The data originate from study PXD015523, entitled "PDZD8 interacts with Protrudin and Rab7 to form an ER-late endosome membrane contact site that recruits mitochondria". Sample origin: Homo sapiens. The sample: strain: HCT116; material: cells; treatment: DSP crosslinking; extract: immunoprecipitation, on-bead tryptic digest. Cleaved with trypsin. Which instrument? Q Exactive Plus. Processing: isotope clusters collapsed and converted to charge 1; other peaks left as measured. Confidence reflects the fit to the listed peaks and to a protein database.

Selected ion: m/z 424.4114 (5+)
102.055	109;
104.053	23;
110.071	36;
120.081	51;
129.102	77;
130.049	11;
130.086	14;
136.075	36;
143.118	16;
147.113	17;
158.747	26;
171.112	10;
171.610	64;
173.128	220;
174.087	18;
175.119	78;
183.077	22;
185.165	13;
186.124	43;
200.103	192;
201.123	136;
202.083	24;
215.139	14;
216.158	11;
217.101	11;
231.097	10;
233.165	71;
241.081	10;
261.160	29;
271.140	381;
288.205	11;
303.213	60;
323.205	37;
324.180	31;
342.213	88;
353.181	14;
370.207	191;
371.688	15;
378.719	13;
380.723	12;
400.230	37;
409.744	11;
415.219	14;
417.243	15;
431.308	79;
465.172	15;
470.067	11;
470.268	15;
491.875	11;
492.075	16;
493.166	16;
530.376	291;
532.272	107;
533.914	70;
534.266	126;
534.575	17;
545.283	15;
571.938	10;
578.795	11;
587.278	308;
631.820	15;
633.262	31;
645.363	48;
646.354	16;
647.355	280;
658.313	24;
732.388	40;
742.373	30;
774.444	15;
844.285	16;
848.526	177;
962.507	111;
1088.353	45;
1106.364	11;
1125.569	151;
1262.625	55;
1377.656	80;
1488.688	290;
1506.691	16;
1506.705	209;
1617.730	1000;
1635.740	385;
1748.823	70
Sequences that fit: {"AQAVLEEDHYGMEDVKKR": "confident, 99%"}
Modified residues: none
Chemical formula: C90H144N26O31S
Theoretical neutral mass: 2117.0212 Da
Precursor error: -0.3 ppm
Bonds covered: 15 of 17
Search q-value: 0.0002
Protein: Lon protease homolog, mitochondrial (LONP1, P36776)
Location: 483-500
Taxon: Homo sapiens
Observed mass: 2117.021 Da
Order not shown by the fragments: A1-Q2, G11-M12
Fragment assignments:
- imm(E), 102.055
- imm(M), 104.053
- imm(H), 110.071
- imm(Y), 136.075
- AV-CO internal, 143.118
- AV internal, 171.112
- y1, 175.119
- b2-NH3, 183.077
- b2, 200.103
- y3++, 216.158
- b3, 271.140
- y2, 303.213
- y5++, 323.205
- a4, 342.213
- b4-NH3, 353.181
- b4, 370.207
- y6-H2O++, 378.719
- y3, 431.308
- y4, 530.376
- y10++, 631.820
- y6, 774.444
- y8, 962.507
- y9, 1125.569
- y10, 1262.625
- y11, 1377.656
- y12-H2O, 1488.688
- y12, 1506.705
- y13-H2O, 1617.730
- y13, 1635.740
- y14, 1748.823